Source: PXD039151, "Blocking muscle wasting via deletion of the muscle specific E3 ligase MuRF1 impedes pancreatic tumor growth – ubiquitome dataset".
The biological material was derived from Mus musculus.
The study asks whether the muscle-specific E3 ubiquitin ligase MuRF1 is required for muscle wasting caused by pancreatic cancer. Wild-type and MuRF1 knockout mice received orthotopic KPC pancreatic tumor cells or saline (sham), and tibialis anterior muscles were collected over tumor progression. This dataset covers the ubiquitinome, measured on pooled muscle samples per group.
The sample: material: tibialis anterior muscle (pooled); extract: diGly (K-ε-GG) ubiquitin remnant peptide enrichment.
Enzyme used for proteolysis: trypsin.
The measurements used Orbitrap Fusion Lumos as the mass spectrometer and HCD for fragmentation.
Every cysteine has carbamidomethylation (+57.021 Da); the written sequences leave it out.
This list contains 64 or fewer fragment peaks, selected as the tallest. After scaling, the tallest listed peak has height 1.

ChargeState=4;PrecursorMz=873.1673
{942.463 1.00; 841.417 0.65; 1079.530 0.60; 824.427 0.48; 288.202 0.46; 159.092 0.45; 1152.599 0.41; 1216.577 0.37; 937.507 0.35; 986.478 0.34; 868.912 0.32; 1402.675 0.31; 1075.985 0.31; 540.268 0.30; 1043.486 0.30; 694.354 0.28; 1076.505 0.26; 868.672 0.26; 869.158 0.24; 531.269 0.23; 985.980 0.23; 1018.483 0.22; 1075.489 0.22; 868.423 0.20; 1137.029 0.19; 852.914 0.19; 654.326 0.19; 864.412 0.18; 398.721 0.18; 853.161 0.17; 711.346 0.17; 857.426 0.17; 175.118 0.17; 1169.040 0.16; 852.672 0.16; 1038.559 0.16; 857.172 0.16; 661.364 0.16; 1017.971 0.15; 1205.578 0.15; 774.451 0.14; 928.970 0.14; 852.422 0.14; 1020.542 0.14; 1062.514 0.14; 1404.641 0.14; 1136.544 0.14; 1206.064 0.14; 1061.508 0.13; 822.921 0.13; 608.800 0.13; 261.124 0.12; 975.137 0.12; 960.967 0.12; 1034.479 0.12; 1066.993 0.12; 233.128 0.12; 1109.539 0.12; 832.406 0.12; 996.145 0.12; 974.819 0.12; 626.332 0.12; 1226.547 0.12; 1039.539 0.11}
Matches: {"YPIEHGIITNW(+15.99)DDM(+15.99)EKIWHHTFYNELR": "very low", "YPIEH(+15.99)GIITNWDDM(+15.99)EKIWHHTFYNELR": "very low"}
The doubt is over which residue is modified.
Peak identities for the leading candidate: 175.118 -> y1, 288.202 -> y2, 694.354 -> y5, 841.417 -> y6, 942.463 -> y7, 1079.530 -> y8, 540.268 -> y8++, 1216.577 -> y9, 608.800 -> y9++, 1402.675 -> y10, 1017.971 -> y15++, 1075.489 -> y16++, 1109.539 -> y26+++, 261.124 -> b2, 1206.064 -> b19++, 1061.508 -> y8-H2O, 1062.514 -> y8-NH3, 531.269 -> y8-H2O++, 985.980 -> y15-CH4SO++, 1066.993 -> y16-NH3++, 233.128 -> a2, 868.672 -> precursor-H2O++++, 868.912 -> precursor-NH3++++, 159.092 -> Imm-W, 869.158 -> precursor-NH3++++ isotope, 986.478 -> y15-CH4SO++ isotope, 1075.985 -> y16++ isotope